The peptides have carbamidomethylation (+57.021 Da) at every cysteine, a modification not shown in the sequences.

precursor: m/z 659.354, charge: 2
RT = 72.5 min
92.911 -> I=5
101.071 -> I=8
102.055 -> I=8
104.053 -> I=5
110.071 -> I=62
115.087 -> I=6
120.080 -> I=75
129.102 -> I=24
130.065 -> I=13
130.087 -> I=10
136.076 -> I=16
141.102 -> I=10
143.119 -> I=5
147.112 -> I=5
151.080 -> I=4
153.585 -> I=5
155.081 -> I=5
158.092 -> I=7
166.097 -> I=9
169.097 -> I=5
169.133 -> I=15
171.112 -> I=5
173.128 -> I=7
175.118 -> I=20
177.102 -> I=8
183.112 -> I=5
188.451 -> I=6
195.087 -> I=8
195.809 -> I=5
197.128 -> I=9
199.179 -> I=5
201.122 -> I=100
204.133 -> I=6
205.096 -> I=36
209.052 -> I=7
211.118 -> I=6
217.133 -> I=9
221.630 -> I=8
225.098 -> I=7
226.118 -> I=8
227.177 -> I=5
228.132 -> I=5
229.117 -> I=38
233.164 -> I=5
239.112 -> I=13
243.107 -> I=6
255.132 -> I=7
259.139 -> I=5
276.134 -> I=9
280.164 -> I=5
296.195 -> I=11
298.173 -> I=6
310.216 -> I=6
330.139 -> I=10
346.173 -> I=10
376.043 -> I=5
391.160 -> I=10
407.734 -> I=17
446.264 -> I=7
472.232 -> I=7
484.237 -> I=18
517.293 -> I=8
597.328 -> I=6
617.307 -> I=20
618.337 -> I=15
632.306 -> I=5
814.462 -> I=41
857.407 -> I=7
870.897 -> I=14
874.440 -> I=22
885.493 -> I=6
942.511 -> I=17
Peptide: DIFGAPVTADLAK
Conf.: firm, 99%
Modified residues: none
Elemental formula: C60H96N14O19
Share of listed intensity explained: 44%
Bonds covered: 8 of 12
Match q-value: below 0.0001
Source protein: DNA translocase FtsK 2 (ftsK, A0A0K2G7I9)
Fragment assignments: a2 (201.122) | imm(F) (120.080) | y8 (814.462) | b2 (229.117) | y1-H2O (129.102) | int PVTAD (484.237) | y8^2 (407.734) | y10 (942.511) | y6 (618.337) | y1-NH3 (130.087) | int FGA (276.134) | int GAP (226.118) | y5 (517.293) | y4 (446.264) | int PVT (298.173) | y9 (885.493) | y1 (147.112) | int PVT-H2O (280.164)

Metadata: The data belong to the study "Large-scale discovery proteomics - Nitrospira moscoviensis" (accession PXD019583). Sample organism: Nitrospira moscoviensis. Sample conditions: run type: fraction series; strain: M-1; genome: NZ_CP011801.1; material: cells; medium: NOB mineral salts medium with nitrite; setting: membrane bioreactor, steady state; extract: soluble protein fraction, high pH reversed-phase fractionated; fraction: high pH fraction 8. The digest was prepared with trypsin. Measurements were performed with Q Exactive as the instrument.